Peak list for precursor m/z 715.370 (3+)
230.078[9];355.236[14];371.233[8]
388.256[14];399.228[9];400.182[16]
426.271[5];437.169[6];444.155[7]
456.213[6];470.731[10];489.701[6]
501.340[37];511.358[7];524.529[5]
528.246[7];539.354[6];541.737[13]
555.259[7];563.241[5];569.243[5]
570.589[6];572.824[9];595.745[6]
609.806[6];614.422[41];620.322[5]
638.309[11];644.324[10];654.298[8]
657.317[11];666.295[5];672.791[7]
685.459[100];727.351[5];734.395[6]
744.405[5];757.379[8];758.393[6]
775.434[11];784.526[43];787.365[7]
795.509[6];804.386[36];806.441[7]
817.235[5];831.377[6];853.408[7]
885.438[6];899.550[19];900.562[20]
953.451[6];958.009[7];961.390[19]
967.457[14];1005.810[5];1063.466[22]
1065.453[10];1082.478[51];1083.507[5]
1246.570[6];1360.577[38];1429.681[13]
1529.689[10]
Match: NDGIKEFYDYDVALIQLK
P(correct): 0.99
Other possibilities: none close
Bonds covered: 12 of 17
Labelled peaks:
b2 230.078
internal-LIQ 355.236
y3-NH3 371.233
y3 388.256
b4 400.182
internal-ALIQ 426.271
y4 501.340
b9^2 541.737
y5 614.422
b6 657.317
y6 685.459
y12^2 744.405
y7 784.526
b7-NH3 787.365
b7 804.386
y8 899.550
y16^2 958.009
b8 967.457
b9-NH3 1065.453
b9 1082.478
b11 1360.577

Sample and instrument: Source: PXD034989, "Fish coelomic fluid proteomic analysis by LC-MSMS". Protease for the digest: trypsin. Tandem mass spectra were obtained on timsTOF Pro.